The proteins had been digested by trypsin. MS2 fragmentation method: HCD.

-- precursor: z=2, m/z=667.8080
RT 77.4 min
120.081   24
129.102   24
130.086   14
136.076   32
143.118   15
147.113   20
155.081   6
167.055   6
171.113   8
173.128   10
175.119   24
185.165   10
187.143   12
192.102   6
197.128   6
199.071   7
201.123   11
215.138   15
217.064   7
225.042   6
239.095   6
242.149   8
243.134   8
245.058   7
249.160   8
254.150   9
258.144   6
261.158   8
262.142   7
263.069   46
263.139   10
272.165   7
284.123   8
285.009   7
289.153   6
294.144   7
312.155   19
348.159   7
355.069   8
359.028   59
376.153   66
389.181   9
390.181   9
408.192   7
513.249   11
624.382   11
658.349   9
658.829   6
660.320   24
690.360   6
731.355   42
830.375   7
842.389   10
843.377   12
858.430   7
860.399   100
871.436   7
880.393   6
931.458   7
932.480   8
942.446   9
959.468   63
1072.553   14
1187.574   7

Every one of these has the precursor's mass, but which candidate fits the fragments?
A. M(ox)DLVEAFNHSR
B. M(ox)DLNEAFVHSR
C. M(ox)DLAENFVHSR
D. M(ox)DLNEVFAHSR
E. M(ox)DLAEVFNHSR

The answer is A, M(ox)DLVEAFNHSR. Matched b and y ions per candidate: 10 for A, 6 for B, 6 for C, 6 for D and 8 for E.

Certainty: 0.99
Annotation:
- F immonium, 120.081
- y1, 175.119
- b2-CH4SO, 199.071
- b2-H2O, 245.058
- b2, 263.069
- b3-CH4SO, 312.155
- a3, 348.159
- b3, 376.153
- y4, 513.249
- y5, 660.320
- y6, 731.355
- y7-H2O, 842.389
- y7-NH3, 843.377
- y7, 860.399
- y8-NH3, 942.446
- y8, 959.468
- y9, 1072.553
- y10, 1187.574